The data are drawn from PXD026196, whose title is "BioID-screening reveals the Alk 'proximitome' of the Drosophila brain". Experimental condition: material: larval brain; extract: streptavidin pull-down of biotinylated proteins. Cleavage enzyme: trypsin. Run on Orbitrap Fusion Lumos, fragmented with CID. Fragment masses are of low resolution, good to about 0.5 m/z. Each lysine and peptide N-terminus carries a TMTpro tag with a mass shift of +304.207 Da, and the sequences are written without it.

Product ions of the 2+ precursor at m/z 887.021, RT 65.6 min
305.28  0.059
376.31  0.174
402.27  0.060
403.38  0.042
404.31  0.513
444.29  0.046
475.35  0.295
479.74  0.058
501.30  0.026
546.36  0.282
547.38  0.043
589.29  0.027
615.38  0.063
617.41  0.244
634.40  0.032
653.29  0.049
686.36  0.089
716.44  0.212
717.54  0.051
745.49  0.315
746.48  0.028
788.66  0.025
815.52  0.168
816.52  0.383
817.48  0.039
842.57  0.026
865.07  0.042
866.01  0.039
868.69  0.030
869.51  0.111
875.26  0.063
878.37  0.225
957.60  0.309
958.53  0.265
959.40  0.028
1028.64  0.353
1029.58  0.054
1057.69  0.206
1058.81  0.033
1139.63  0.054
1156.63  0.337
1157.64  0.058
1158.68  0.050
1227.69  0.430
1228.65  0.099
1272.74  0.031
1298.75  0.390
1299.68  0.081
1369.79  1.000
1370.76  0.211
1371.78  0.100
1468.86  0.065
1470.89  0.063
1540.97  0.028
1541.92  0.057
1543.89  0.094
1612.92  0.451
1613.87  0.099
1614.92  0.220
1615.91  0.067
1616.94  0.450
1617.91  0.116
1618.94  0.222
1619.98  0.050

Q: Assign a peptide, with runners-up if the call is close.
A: VAAAQAAAVTNVVAGR
P(correct): 99%

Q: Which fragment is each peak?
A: 402.27 y(4), 501.30 y(5), 615.38 y(6), 716.44 y(7), 815.52 y(8), 957.60 y(10), 1028.64 y(11), 1156.63 y(12), 1227.69 y(13), 1298.75 y(14), 1369.79 y(15), 404.31 b(1), 475.35 b(2), 546.36 b(3), 617.41 b(4), 745.49 b(5), 816.52 b(6), 1057.69 b(9), 1158.68 b(10), 1272.74 b(11), 1470.89 b(13), 1541.92 b(14), 1139.63 y(12)-17, 376.31 a(1), 788.66 a(6), 869.51 b(7)-18 or y(9)-17, 878.37 precursor-18^2+, 547.38 b(3) M+1, 746.48 b(5) M+1, 817.48 b(6) M+1, 1029.58 y(11) M+1, 1058.81 b(9) M+1, 1157.64 y(12) M+1, 1228.65 y(13) M+1, 1299.68 y(14) M+1, 1370.76 y(15) M+1

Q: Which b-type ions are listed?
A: b1, b2, b3, b4, b5, b6, b9, b10, b11, b13 and b14.

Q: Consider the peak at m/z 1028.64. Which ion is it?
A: Ion: y(11). m/z: 1028.64. Corresponds to the last 11 residues (AAAVTNVVAGR), charge 1+.

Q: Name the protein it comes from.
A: Calcium-dependent secretion activator (Cadps, Q9NHE5), residues 1410 to 1425.

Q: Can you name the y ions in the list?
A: y4, y5, y6, y7, y8, y10, y11, y12, y13, y14 and y15.